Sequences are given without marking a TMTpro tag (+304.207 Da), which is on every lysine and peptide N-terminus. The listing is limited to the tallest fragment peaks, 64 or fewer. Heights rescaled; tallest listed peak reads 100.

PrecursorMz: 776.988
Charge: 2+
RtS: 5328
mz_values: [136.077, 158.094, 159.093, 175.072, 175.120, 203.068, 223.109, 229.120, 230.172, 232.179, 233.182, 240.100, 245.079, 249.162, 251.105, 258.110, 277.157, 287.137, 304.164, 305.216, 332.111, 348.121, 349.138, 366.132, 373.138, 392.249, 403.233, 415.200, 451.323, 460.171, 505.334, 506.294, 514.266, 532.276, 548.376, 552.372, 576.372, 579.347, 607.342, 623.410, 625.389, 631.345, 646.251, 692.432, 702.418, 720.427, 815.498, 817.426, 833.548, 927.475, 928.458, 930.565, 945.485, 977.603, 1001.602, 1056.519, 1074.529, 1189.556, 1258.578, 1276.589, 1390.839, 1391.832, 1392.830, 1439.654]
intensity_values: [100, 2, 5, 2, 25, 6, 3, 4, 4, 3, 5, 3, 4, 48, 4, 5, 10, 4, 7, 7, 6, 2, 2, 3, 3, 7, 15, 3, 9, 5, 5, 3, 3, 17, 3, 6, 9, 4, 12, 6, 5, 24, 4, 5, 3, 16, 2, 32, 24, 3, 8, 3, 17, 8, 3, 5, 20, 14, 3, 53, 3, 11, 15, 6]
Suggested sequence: SNTLPLATK - highly likely
Elemental formula: C57[13C]14H123N13[15N]4O20
Cleavages seen: 7 of 8
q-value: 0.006
Observed mass: 1551.961 Da
Stretches of unproven order: P5-L6
Fragment matches: 305.22 cleaved tag; 392.25 b1; 451.32 y1; 506.29 b2; 552.37 y2; 579.35 a3; 607.34 b3; 623.41 y3; 692.43 a4; 702.42 b4-H2O; 720.43 b4; 833.55 y5; 930.57 b6; 1001.60 b7

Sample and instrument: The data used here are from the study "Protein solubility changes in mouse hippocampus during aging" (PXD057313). Sample source (organism): Mus musculus. The sample: run type: fraction series; material: hippocampus; fraction: 7. The peptides result from digestion with trypsin. The spectra come from Orbitrap Exploris 480, and fragmentation was by HCD.